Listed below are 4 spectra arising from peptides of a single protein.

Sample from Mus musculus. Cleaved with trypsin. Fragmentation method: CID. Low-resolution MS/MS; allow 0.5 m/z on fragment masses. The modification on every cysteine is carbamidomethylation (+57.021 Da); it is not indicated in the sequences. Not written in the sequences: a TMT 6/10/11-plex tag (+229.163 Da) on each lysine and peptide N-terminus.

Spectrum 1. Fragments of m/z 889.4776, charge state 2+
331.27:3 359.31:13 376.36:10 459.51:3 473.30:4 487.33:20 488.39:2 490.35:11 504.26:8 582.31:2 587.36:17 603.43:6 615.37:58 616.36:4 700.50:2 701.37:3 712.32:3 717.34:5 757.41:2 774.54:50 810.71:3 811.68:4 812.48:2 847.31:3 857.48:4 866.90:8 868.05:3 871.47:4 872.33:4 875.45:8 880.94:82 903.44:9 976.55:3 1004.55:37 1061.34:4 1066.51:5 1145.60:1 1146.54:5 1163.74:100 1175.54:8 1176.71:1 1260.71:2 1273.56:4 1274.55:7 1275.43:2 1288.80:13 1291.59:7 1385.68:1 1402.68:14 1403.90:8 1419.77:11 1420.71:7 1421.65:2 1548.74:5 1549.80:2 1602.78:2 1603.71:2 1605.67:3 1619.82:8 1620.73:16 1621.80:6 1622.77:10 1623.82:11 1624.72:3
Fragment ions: y1 (376.36) | y2 (490.35) | y3 (603.43) | y4 (717.34) | y5 (774.54) | y6 (903.44) | y7 (1066.51) | y8 (1163.74) | y9 (1291.59) | y10 (1419.77) | b2 (487.33) | b3 (615.37) | b4 (712.32) | b5 (875.45) | b6 (1004.55) | b8 (1175.54) | b9 (1288.80) | b10 (1402.68) | y2-NH3 (473.30) | y4-NH3 (700.50) | y8-NH3 (1146.54) | y10-H2O++ (701.37) | b5-H2O (857.48) | b10-NH3 (1385.68) | a1 (331.27) | a3 (587.36) | a6 (976.55) | b1 or y1-NH3 (359.31) | prec-H2O++ (880.94) | b2 M+1 (488.39) | b3 M+1 (616.36) | b8 M+1 (1176.71) | y10 M+1 (1420.71)
Best candidate: EQQPYEGNINK (confidence 99%)

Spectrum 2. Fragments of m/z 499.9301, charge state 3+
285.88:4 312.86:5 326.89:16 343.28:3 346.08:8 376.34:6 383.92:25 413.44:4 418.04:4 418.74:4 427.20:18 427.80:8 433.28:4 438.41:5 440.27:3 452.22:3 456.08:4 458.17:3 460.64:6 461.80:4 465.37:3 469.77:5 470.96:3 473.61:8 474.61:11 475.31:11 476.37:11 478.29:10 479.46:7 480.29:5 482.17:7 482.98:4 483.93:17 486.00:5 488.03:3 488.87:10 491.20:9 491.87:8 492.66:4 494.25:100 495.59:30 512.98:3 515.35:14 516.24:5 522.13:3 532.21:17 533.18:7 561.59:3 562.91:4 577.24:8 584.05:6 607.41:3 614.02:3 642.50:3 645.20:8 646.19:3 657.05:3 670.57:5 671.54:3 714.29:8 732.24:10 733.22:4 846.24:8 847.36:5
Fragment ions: y3 (346.08) | y4 (532.21) | y5 (645.20) | y6 (732.24) | y7 (846.24) | b3 (515.35) | b4++ (326.89) | b5++ (383.92) | b6++ (427.20) | b7++ (483.93) | b7-H2O++ (474.61) | prec-H2O+++ (494.25) | b3 M+1 (516.24) | y4 M+1 (533.18) | y5 M+1 (646.19) | y6 M+1 (733.22) | y7 M+1 (847.36)
Best candidate: DAVHNSLWGNR (confidence 99%)

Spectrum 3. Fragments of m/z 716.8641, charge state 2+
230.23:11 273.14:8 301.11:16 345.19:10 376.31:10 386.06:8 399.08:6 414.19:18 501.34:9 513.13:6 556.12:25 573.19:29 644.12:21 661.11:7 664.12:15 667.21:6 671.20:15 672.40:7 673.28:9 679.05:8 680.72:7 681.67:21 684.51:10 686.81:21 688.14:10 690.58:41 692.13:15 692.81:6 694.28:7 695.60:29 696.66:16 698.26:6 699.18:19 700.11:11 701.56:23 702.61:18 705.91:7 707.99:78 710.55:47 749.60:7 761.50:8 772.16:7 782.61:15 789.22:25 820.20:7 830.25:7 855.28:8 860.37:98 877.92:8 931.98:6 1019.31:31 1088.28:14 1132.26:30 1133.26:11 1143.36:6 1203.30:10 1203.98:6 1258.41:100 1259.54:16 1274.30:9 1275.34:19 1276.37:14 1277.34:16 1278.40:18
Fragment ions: y4 (573.19) | y5 (644.12) | y8 (1019.31) | y9 (1132.26) | b1 (301.11) | b2 (414.19) | b4 (661.11) | b5 (789.22) | b6 (860.37) | b8 (1143.36) | b9 (1258.41) | y4-NH3 (556.12) | a1 (273.14) | b3 or y8-H2O++ (501.34) | prec-H2O++ (707.99) | y9 M+1 (1133.26) | b9 M+1 (1259.54)
Best candidate: ALSCQAPWDR (confidence 99%)

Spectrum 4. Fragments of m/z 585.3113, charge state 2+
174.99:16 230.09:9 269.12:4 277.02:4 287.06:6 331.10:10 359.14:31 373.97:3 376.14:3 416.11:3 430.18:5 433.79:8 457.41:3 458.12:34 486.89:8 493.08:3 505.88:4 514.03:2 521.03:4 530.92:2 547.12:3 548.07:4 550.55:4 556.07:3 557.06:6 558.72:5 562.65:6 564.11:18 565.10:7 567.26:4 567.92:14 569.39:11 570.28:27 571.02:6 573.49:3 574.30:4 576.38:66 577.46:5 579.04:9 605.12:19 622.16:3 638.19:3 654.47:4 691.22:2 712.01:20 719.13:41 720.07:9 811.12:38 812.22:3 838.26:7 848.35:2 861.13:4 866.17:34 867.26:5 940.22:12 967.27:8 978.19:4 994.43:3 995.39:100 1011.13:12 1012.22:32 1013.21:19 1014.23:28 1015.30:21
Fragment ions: y1 (174.99) | y5 (712.01) | y6 (811.12) | b1 (359.14) | b2 (458.12) | b3 (605.12) | b4 (719.13) | b5 (866.17) | b6 (995.39) | y4-H2O (547.12) | y4-NH3 (548.07) | b5-H2O (848.35) | b6-NH3 (978.19) | a1 (331.10) | a2 (430.18) | a4 (691.22) | a5 (838.26) | a6 (967.27) | prec-H2O++ (576.38) | b4 M+1 (720.07) | y6 M+1 (812.22) | b5 M+1 (867.26)
Best candidate: EVFNFER (confidence 99%)

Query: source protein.
Leucine-rich repeat-containing protein 7 (Lrrc7, Q80TE7).

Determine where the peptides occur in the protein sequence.
EVFNFER (40-46), ALSCQAPWDR (478-487), DAVHNSLWGNR (715-725), EQQPYEGNINK (1345-1355).

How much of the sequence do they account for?
39 of 1490 amino acid residues (3%).